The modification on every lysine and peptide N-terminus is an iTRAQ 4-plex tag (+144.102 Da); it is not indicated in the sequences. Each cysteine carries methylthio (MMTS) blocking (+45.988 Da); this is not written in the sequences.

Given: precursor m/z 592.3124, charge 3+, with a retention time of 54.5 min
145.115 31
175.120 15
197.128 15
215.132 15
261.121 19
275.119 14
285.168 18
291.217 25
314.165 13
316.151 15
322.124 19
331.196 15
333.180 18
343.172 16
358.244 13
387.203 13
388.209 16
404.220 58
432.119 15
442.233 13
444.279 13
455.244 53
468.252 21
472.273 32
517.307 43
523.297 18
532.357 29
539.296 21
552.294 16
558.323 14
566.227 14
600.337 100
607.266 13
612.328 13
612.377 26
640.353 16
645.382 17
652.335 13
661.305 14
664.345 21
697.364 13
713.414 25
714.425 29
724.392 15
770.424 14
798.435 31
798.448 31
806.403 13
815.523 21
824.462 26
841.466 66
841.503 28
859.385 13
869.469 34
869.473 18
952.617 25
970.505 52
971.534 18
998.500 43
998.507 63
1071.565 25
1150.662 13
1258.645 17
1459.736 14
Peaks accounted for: 175.120 is y1 +R; 404.220 is y4 +AAS; 517.307 is y5 +I; 664.345 is y6 +M[+15.9949]; 652.335 is y13(2+); 472.273 is b3 +GRN; 285.168 is b4(2+) +P; 640.353 is b5 +A; 798.435 is b7 +TG; 869.469 is b8 +A; 998.507 is b9 +E; 1258.645 is b11 +IM[+15.9949]; 387.203 is y4-NH3; 455.244 is b3-NH3; 552.294 is b4-NH3; 724.392 is b6-NH3; 444.279 is a3
Hits:
  GRNPATGAEIM[+15.9949]IAASR (0.99)
Bond coverage: 10 of 15; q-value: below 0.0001; Taxon: Acidithiobacillus ferrooxidans; Order taken from the database: G1-N3, T6-G7, A13-S15

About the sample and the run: The sample was sourced from Acidithiobacillus ferrooxidans ATCC 53993. Conditions of this sample: strain: ATCC 53993; material: cells; itraq mix: control (114), adapted to 100 mM CdSO4 (115), 60 min shock in 75 mM CdSO4 (116). The digesting enzyme was trypsin. Run on TripleTOF 5600.